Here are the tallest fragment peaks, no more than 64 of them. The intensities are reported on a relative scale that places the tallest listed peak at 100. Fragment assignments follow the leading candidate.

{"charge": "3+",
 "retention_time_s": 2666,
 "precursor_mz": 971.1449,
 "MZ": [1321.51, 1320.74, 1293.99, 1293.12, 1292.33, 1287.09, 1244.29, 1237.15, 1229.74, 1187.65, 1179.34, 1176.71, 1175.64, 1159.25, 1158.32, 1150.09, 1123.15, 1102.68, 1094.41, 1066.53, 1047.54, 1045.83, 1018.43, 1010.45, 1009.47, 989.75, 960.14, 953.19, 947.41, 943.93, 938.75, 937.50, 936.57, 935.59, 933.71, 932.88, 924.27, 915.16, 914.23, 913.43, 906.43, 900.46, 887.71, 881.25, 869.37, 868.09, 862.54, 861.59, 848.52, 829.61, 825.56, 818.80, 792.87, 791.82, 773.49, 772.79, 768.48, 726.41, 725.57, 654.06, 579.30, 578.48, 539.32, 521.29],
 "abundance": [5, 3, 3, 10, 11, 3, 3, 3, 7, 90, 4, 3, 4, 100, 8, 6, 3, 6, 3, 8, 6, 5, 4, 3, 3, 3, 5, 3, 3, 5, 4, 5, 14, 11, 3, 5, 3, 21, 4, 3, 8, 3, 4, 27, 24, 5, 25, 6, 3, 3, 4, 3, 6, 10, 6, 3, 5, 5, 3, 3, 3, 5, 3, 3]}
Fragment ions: 768.48 y8 | 825.56 y9 +G | 1009.47 y11 +PS | 1066.53 y12 +G | 726.41 y16(2+) | 869.37 y19(2+) +P[Oxidation]GD | 1158.32 y26(2+) | 791.82 y27(3+) +G | 1292.33 y29(2+) +PI | 1320.74 y30(2+) +G | 881.25 y30(3+) | 539.32 b6 | 1047.54 b12 | 1175.64 b14 +GA | 521.29 b6-18 | 1176.71 b14+i
Best candidate: GLTGPIGP[Oxidation]P[Oxidation]GPAGAP[Oxidation]GDKGEAGPSGPP[Oxidation]GPTGAR, long shot, 30%

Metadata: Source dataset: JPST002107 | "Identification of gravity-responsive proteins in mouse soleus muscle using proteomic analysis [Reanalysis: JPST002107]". Source species: Mus musculus. Experimental condition: strain: C57BL/6J; material: soleus muscle; treatment: hypergravity. Cleaved with trypsin. Instrument for these spectra: LTQ Orbitrap Elite. Fragment m/z values are accurate only to about 0.5.